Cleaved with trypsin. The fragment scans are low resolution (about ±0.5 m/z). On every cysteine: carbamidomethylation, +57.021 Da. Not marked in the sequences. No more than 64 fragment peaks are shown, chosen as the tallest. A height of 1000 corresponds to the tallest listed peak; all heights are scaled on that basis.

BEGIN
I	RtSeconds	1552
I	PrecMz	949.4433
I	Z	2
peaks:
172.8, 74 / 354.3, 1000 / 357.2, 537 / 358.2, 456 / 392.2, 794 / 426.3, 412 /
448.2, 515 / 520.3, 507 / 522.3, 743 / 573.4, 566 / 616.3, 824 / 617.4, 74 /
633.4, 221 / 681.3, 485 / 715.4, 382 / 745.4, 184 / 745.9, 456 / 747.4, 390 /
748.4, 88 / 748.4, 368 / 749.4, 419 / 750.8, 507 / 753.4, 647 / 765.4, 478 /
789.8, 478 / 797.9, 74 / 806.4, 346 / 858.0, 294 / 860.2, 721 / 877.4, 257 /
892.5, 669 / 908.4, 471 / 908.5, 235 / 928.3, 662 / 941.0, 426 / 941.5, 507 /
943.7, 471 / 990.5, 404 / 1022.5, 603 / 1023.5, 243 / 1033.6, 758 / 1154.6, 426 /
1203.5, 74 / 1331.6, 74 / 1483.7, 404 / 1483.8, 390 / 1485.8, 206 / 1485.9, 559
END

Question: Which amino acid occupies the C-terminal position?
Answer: V (valine).

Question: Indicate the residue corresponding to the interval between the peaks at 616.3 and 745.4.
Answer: Difference 129.1, in line with glutamate (E) (residue mass 129.0).

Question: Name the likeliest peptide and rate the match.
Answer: YLDQIDELYEDFHVV [firm, 99%]

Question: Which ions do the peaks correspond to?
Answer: 354.3: y_3 | 392.2: b_3 | 520.3: b_4 | 616.3: y_5 | 617.4: y_5 M+1 | 633.4: b_5 | 745.4: y_6 | 748.4: b_6 | 877.4: b_7 | 908.4: y_7 | 990.5: b_8

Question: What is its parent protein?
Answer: ATPase GET3 (GET3, Q12154), residues 298 to 312.

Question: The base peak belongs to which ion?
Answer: m/z 354.3 is due to y_3, that is, the last 3 residues (HVV), charge 1+.